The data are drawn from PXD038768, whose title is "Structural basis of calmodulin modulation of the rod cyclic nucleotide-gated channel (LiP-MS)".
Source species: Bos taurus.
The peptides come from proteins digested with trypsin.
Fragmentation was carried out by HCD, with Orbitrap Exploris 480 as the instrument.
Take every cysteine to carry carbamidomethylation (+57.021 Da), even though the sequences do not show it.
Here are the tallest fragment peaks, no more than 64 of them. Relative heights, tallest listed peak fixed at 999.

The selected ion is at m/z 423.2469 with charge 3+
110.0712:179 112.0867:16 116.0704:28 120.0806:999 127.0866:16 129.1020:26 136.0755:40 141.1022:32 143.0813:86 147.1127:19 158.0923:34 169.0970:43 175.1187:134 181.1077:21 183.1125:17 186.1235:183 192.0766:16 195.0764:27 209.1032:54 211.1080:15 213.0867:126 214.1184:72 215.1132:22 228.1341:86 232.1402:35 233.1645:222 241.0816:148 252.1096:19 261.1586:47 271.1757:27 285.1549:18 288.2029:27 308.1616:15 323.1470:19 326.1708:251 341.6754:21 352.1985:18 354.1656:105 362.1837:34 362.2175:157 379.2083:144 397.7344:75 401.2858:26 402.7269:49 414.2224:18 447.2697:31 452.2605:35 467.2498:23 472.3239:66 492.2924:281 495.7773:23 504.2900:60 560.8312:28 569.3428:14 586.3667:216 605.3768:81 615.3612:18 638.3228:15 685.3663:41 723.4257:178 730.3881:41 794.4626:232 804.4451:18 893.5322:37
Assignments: 120.0806 imm F, 794.4626 y7, 233.1645 a2, 586.3667 y5, 186.1235 int(NV-CO), 110.0712 imm H, 723.4257 y6, 362.2175 y6^2, 175.1187 y1, 228.1341 int(LN), 397.7344 y7^2, 214.1184 int(NV), 472.3239 y4, 504.2900 y9^2, 209.1032 int(AH), 261.1586 b2, 893.5322 y8, 158.0923 y1-NH3, 447.2697 y8^2, 560.8312 y10^2, 271.1757 y2-NH3, 288.2029 y2, 401.2858 y3, 495.7773 y9-NH3^2, 181.1077 int(AH-CO), 252.1096 int(HN), 323.1470 int(AHN), 285.1549 int(NVA), 112.0867 imm R-NH3, 569.3428 y5-NH3
Proposed sequence: FLNVAHNAILR [99%]
Molecular formula: C58H94N18O14 | Share of listed intensity explained: 63% | Cleavages seen: 10 of 10 | Source protein: Retinal-specific phospholipid-transporting ATPase ABCA4 (ABCA4, F1MWM0) | Observed mass: 1266.719 Da | Order taken from the database: none